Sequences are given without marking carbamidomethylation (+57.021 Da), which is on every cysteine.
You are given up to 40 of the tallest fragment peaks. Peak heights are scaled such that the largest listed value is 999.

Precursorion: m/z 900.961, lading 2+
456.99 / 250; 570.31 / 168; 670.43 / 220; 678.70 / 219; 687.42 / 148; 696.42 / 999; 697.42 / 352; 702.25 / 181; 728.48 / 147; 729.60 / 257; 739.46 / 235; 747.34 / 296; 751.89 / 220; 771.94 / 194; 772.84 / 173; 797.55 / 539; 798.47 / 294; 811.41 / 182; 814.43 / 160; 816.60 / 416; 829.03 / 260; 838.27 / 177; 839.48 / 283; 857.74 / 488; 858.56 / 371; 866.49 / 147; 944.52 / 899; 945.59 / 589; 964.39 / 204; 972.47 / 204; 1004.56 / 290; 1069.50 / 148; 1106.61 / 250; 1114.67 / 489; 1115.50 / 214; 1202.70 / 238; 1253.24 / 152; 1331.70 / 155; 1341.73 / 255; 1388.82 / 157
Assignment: GLVSGGESGIFTPSFFAK, probability 0.90
Formula: C84H125N19O25; Monoisotopic mass: 1799.9094 Da; Explained intensity: 46%; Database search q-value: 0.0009; Species: Trypanosoma cruzi; Stretches of unproven order: G1-S8, G9-I10, S14-K18
What each peak is: b8+ 687.42, y6+ 696.42, y6+ isotope 697.42, y7+ 797.55, y7+ isotope 798.47, b10-H2O+ 839.48, y8+ 944.52, y8+ isotope 945.59, b11+ 1004.56, y10+ 1114.67, y10+ isotope 1115.50, b13+ 1202.70

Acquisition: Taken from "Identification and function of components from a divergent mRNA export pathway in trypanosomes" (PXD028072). Sample species: Trypanosoma cruzi Dm28c. Experimental condition: strain: Dm28c; genotype: wild type. Cleaved with trypsin. Analysis was carried out on LTQ Orbitrap XL ETD. Low-resolution MS/MS; allow 0.5 m/z on fragment masses.